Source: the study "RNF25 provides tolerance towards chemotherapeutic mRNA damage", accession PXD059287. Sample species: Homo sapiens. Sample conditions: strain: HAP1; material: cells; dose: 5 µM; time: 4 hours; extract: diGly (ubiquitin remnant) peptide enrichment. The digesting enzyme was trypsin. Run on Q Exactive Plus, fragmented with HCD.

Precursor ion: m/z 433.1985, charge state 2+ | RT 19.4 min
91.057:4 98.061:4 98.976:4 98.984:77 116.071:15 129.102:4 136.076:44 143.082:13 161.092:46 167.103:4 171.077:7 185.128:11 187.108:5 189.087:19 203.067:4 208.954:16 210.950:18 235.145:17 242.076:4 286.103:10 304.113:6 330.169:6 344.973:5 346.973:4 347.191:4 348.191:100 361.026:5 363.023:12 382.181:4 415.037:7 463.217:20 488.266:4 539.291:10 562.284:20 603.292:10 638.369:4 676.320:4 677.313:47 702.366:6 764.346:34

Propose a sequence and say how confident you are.
TSDVDYR(+10.01)
Probability correct: 0.99

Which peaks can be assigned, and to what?
136.076 imm Y, 161.092 a2, 171.077 b2-18, 185.128 y1, 189.087 b2, 203.067 internal SD, 286.103 b3-18, 304.113 b3, 348.191 y2, 463.217 y3, 562.284 y4, 677.313 y5, 764.346 y6

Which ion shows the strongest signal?
m/z 348.191: y2, the last 2 residues (YR), charge 1+.